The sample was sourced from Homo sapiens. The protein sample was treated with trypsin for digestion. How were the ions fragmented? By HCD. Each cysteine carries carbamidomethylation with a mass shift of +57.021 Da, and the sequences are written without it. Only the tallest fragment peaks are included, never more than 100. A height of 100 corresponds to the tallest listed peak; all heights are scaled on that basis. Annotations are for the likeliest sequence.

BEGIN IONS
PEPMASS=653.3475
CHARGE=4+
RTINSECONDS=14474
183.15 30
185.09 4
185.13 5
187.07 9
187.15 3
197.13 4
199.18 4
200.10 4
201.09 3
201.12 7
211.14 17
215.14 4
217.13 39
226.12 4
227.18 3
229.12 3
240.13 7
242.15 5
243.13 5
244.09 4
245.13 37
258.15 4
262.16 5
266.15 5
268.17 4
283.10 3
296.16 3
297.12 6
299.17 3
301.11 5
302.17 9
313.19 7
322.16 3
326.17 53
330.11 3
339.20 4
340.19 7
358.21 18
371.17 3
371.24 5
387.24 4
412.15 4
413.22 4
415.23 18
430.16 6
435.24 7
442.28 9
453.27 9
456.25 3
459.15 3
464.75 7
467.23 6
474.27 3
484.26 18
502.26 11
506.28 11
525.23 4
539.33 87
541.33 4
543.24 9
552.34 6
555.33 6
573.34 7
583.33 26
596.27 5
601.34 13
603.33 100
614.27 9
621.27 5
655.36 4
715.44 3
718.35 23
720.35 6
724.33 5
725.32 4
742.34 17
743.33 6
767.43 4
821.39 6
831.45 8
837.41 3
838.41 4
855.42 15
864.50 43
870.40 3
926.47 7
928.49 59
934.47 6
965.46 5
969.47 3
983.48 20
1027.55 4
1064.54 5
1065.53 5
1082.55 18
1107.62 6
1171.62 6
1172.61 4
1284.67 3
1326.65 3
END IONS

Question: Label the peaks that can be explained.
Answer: 603.33 is y5; 539.33 is y5-CH4SO; 928.49 is y8; 326.17 is int. PLD; 864.50 is y8-CH4SO; 245.13 is y4-NH3++; 183.15 is int. PL-CO; 718.35 is y6; 983.48 is b11; 415.23 is int. PFLG; 358.21 is int. PFL; 1082.55 is b12; 742.34 is b8; 211.14 is int. PL; 855.42 is b9; 601.34 is int. PFLGSV; 502.26 is int. PFLGS; 506.28 is y4; 543.24 is b6; 187.07 is int. GE; 614.27 is b7; 302.17 is y5++; 831.45 is y7; 464.75 is y8++; 201.12 is int. LD-CO; 240.13 is int. LGS-H2O; 435.24 is y3; 926.47 is b10; 313.19 is int. LAQ; 1171.62 is y11; 1107.62 is y11-CH4SO; 430.16 is b5; 185.13 is int. LA; 301.11 is b4; 371.24 is y3-CH4SO; 242.15 is int. QL; 1064.54 is b12-H2O; 243.13 is int. EL; 965.46 is b11-H2O; 724.33 is b8-H2O; 1065.53 is b12-NH3; 596.27 is b7-H2O; 725.32 is b8-NH3; 244.09 is int. GGE; 258.15 is int. LGS; 525.23 is b6-H2O; 215.14 is int. EL-CO; 197.13 is int. VP; 1027.55 is y9; 200.10 is int. AQ; 412.15 is b5-H2O; 837.41 is b9-H2O; 283.10 is b4-H2O; 322.16 is y2; 229.12 is int. LD

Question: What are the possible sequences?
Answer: GGGEELAQLAGVPFLGSVPLDPALM[+15.9949]R, 99%

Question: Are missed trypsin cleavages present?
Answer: Count: 0.

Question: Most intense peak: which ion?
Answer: The peak at m/z 603.33 comes from y5, that is, the last 5 residues (PALMR), charge 1+.